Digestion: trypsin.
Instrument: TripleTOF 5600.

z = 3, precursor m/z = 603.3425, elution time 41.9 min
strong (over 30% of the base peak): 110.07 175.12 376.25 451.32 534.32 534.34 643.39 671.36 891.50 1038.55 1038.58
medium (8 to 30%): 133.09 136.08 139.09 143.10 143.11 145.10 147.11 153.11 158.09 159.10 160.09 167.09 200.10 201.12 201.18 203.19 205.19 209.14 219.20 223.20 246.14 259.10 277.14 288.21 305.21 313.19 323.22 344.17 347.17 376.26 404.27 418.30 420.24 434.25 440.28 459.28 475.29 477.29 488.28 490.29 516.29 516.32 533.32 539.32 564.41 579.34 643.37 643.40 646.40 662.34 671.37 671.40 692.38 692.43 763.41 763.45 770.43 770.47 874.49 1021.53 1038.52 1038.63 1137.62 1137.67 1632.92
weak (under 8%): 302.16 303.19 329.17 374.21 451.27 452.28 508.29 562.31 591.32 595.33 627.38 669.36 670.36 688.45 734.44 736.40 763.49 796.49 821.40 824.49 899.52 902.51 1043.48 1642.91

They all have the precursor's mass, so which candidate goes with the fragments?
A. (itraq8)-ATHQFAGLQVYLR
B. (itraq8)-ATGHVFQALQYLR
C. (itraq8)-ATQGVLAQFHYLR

Selected: B, (itraq8)-ATGHVFQALQYLR.

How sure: 0.99
Assignments: immonium H (110.07), immonium Y (136.08), y1 (175.12), y2 (288.21), internal-FQA (347.17), b1 (376.25), y3-NH3 (434.25), y3 (451.27), b2-H2O (459.28), b2 (477.29), b3 (534.32), y4-NH3 (562.31), a4 (643.39), b4 (671.37), y6 (763.45), b5 (770.43), y7-NH3 (874.49), y7 (891.50), b6-H2O (899.52), y8-NH3 (1021.53), y8 (1038.58)